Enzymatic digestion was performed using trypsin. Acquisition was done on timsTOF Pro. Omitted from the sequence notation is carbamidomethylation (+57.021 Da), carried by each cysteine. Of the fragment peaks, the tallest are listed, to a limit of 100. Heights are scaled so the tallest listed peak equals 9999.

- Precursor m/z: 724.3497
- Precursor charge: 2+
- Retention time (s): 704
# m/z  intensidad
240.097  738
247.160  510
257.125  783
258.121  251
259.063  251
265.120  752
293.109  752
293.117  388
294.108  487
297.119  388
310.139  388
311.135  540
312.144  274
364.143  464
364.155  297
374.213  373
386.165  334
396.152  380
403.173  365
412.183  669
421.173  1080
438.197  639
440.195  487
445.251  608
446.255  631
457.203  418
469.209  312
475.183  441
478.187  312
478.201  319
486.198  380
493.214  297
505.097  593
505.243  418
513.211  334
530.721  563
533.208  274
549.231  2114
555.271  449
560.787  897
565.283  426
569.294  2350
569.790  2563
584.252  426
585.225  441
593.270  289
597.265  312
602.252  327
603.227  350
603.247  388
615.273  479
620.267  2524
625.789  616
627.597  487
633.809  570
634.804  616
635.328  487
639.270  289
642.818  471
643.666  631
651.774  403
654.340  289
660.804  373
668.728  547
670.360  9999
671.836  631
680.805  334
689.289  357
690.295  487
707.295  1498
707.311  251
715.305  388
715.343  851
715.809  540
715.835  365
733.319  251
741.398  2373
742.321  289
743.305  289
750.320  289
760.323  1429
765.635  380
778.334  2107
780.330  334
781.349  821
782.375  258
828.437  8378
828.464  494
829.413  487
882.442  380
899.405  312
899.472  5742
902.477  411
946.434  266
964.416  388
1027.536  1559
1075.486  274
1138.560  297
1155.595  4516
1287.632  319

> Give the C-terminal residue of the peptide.
Arginine, i.e. R.

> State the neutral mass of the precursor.
Computed: 1446.685 Da. Method: (m/z − 1.00728) × 2.

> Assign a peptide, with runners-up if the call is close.
YEQQASAPQAQAR (prob. 0.99)

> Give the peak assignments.
int QQ at 257.125; a2 at 265.120; b2 at 293.117; y3 at 374.213; int EQQ at 386.165; b3 at 421.173; y4 at 445.251; int EQQA at 457.203; b4 at 549.231; y11-H2O(2+) at 569.294; y11-NH3(2+) at 569.790; b5-H2O at 602.252; b5-NH3 at 603.247; b5 at 620.267; y12-H2O(2+) at 633.809; y12(2+) at 642.818; y6 at 670.360; b6-H2O at 689.289; b6 at 707.295; precursor-H2O(2+) at 715.343; precursor-NH3(2+) at 715.835; y7 at 741.398; b7-H2O at 760.323; b7 at 778.334; y8 at 828.437; y9-NH3 at 882.442; y9 at 899.472; y10 at 1027.536; y11-NH3 at 1138.560; y11 at 1155.595

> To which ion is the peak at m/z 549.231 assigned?
Assignment for m/z 549.231: b4, i.e. the first 4 residues (YEQQ), charge 1+.